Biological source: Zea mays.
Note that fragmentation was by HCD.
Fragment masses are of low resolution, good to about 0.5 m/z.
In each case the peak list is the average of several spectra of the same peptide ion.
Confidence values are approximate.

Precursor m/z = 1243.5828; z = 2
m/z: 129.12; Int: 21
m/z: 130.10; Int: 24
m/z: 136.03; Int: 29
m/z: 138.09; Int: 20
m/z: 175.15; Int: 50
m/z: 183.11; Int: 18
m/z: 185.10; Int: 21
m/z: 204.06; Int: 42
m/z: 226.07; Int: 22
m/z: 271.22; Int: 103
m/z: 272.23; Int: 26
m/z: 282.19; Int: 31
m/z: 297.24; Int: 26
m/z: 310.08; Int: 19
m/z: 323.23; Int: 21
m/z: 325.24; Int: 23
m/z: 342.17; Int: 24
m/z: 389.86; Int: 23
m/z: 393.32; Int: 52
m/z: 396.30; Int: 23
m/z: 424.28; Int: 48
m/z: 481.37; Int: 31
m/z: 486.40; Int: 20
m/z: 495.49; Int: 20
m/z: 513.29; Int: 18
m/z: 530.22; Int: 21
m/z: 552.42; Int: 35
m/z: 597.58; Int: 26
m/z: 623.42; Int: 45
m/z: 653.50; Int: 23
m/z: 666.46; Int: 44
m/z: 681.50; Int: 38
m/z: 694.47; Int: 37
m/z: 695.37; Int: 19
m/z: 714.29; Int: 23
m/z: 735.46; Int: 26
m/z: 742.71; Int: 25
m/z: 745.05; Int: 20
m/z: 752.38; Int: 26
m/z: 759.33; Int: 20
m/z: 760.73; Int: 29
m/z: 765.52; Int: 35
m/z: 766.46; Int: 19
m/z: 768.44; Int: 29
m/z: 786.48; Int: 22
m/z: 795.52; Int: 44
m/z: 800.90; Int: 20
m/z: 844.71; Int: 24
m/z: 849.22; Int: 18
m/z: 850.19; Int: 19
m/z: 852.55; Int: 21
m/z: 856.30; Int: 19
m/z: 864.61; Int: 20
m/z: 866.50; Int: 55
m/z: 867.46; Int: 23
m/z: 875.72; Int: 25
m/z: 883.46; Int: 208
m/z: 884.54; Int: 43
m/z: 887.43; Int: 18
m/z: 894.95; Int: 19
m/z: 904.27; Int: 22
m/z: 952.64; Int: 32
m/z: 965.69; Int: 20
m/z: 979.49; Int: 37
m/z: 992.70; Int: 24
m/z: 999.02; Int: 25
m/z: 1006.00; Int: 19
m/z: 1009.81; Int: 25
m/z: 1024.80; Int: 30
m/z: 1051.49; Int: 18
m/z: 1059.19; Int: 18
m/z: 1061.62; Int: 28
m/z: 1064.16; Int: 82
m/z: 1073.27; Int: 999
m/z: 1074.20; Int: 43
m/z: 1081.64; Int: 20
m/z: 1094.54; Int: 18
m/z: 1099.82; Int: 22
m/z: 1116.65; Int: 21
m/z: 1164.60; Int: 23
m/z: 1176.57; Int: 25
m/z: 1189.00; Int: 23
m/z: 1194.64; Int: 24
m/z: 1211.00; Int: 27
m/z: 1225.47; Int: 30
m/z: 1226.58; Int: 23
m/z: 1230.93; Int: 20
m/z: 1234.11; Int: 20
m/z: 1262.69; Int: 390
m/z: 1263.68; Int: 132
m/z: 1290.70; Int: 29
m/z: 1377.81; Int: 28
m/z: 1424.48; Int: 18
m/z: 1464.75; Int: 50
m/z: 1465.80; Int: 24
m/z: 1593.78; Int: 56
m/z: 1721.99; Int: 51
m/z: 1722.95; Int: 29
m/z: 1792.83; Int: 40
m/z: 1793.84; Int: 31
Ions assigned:
* 175.15 = y1
* 393.32 = y3
* 795.52 = y7
* 866.50 = y8
* 979.49 = y9
* 1262.69 = y11
* 1377.81 = y12
* 1464.75 = y13
* 1593.78 = y14
* 1721.99 = y16
* 1792.83 = y17
* 1073.27 = y21(2+)
* 271.22 = b3
* 342.17 = b4
* 623.42 = b7
* 694.47 = b8
* 765.52 = b9
* 1064.16 = y21-H2O(2+)
* 325.24 = b4-NH3
* 695.37 = b8 13C
* 766.46 = b9 13C
* 867.46 = y8 13C
* 1263.68 = y11 13C
* 1465.80 = y13 13C
* 1722.95 = y16 13C
* 1793.84 = y17 13C
Assignment: AQAAPPSAAGAESDPWLAESADFAR (prob. 99%)
Intensity explained: 55% | Cleavages seen: 14 of 24 | Order not fixed by the main ion series: A1-A3, P5-S7, G10-A11, P15-W16, E19-D22, F23-A24